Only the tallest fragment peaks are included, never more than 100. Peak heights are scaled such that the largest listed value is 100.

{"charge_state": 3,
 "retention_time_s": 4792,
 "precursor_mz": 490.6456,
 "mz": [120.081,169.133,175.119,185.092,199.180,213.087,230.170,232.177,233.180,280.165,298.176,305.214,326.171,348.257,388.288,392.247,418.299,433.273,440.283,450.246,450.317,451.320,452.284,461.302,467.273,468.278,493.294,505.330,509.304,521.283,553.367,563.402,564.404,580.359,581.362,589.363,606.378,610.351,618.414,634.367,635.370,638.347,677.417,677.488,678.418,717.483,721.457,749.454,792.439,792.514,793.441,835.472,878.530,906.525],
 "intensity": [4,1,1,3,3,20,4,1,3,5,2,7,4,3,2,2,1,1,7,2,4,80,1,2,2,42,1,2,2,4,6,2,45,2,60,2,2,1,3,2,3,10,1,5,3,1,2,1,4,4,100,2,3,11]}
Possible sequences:
#1 (tmtpro)-YLPDIIK(tmtpro) (tentative)
#2 (tmtpro)-YIPDIIK(tmtpro) (tentative)
These differ only by I and L, which have the same mass.
Annotated peaks for the leading candidate: 451.320 is y1, 564.404 is y2, 677.488 is y3, 792.514 is y4, 468.278 is b1, 581.362 is b2, 678.418 is b3, 793.441 is b4, 906.525 is b5, 440.283 is a1, 553.367 is a2, 878.530 is a5, 185.092 is int. PD-28, 213.087 is int. PD, 326.171 is int. LPD, 305.214 is tag ion
Looks chimeric with: (tmtpro)-FGEPVLAGFAR [z=3] - 175.119 is y1, 450.246 is y4, 509.304 is b2, 521.283 is y5, 634.367 is y6, 638.347 is b3

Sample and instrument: Species: Rattus norvegicus. Recorded for this sample: material: hippocampus; time: aged (70 weeks old at start); tmt mix: ethanol gavage and water gavage rats; fraction: 12. The peptides come from proteins digested with trypsin. The instrument in this experiment was Q Exactive HF.